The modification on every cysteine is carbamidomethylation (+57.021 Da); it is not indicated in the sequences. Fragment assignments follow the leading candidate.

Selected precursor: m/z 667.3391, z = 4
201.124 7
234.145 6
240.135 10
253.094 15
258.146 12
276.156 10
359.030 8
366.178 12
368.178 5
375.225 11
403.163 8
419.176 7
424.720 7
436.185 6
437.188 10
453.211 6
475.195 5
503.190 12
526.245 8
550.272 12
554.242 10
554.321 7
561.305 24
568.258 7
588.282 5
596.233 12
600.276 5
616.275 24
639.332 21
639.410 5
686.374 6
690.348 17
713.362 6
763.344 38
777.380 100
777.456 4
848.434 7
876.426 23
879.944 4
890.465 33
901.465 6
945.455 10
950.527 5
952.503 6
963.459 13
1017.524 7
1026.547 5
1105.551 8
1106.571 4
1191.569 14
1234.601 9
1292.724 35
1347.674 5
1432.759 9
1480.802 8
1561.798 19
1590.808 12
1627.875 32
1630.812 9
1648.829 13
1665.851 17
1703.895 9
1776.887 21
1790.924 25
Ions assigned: 276.156 y2 +EK, 375.225 y3 +V, 561.305 y4 +W, 690.348 y5 +E, 777.380 y6 +S, 890.465 y7 +I, 1105.551 y9 +SQ, 1234.601 y10 +E, 1347.674 y11 +L, 1590.808 y13 +DK, 1703.895 y14 +L, 1790.924 y15 +S, 952.503 y16^2 +L, 503.190 b4, 616.275 b5 +I, 763.344 b6 +F, 876.426 b7 +L, 963.459 b8 +S, 1191.569 b10 +LD, 1432.759 b12 +KL, 1561.798 b13 +E, 1648.829 b14 +S, 1776.887 b15 +Q, 258.146 y2-18, 1017.524 y17-17^2, 945.455 b8-18, 1630.812 b14-18, 879.944 b15-18^2, 475.195 a4, 588.282 a5, 848.434 a7, 201.124 int. LS, 253.094 int. DH, 366.178 int. DHI, 403.163 int. SEW, 453.211 int. SDHI
Peptide call: YSDHIFLSLDKLESQISEWVEK (99%)
Modified residues: none; Protein match: Methionine--tRNA ligase, cytoplasmic (MES1, P00958); Taxon: Saccharomyces cerevisiae; Measured neutral mass: 2665.327 Da; Order not shown by the fragments: Y1-H4, E21-K22

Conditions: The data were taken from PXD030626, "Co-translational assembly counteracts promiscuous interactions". The sample was prepared from Saccharomyces cerevisiae. Recorded for this sample: material: affinity pull-down eluate. For digestion, trypsin was used. MS/MS acquired on Orbitrap Fusion Lumos. Multiply charged fragments may be listed at their singly charged m/z, since the data were charge-deconvoluted.